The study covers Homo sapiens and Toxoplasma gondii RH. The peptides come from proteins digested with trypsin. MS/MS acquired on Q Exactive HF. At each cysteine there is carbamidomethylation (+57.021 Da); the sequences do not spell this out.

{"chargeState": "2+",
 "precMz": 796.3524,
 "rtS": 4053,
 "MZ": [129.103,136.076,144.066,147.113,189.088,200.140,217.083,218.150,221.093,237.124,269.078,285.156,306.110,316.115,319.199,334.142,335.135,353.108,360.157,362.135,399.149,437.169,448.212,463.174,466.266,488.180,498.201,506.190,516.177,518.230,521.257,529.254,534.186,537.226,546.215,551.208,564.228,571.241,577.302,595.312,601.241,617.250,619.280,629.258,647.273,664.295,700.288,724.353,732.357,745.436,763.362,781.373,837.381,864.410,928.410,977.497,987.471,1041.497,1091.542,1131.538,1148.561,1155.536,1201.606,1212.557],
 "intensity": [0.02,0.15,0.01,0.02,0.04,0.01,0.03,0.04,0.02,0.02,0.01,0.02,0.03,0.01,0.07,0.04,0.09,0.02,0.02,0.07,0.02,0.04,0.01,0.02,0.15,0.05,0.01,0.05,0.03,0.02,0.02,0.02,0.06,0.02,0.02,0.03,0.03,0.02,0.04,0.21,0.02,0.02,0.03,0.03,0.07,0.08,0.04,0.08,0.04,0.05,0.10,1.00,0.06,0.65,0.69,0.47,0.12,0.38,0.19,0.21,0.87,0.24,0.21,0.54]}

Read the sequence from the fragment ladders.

A precursor at m/z 796.3524 with charge 2+ means a neutral mass of 1590.690 Da.

From the C-terminus, the y series, with water plus one proton (19.018) as its origin:
y1 147.113: +128.095 = K
y2 218.150: +71.037 = A
y3 319.199: +101.049 = T
y4 466.266: +147.067 = F
y5 595.312: +129.046 = E
y6 724.353: +129.041 = E
y7 781.373: +57.020 = G
y8 928.410: +147.037 = M(+15.99)
y9 1041.497: +113.087 = L/I
y10 1155.536: +114.039 = N
y11 1212.557: +57.021 = G
Whole peptide (MH+) minus the last y ion: 379.14 = unidentified residues

b series (read from the N-terminus; start 1.007, a proton):
b2 217.083: +216.076 = maybe D + T, or E + S; order not shown
b4 437.169: +220.086 = maybe G + Y; order not shown
b5 551.208: +114.039 = N
b6 664.295: +113.087 = L/I

Joining the ladders at b 217.083 and y 1212.557: 163.06 = Y

Putting the steps together: [gap 216.076]YGNLM[Oxidation]GEEFTAK. This is not a full sequence. I and L are not distinguished.

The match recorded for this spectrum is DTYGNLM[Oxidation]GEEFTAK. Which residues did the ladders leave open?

DT accounts for the 216.076 gap (calc. 216.075).
The peptide's calculated mass is 1590.687 Da.

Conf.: very strong, 99%
Marked peaks:
129.103: y1-H2O
136.076: Imm-Y
147.113: y1
189.088: a2
200.140: y2-H2O
217.083: b2
218.150: y2
221.093: YG internal
285.156: GNL internal
316.115: GEE internal
319.199: y3
335.135: YGN internal
362.135: b3-H2O
437.169: b4
466.266: y4
521.257: y9++
534.186: b5-NH3
551.208: b5
577.302: y5-H2O
595.312: y5
647.273: b6-NH3
664.295: b6
724.353: y6
763.362: y7-H2O
781.373: y7
864.410: y8-CH4SO
928.410: y8
977.497: y9-CH4SO
1041.497: y9
1091.542: y10-CH4SO
1148.561: y11-CH4SO
1155.536: y10
1212.557: y11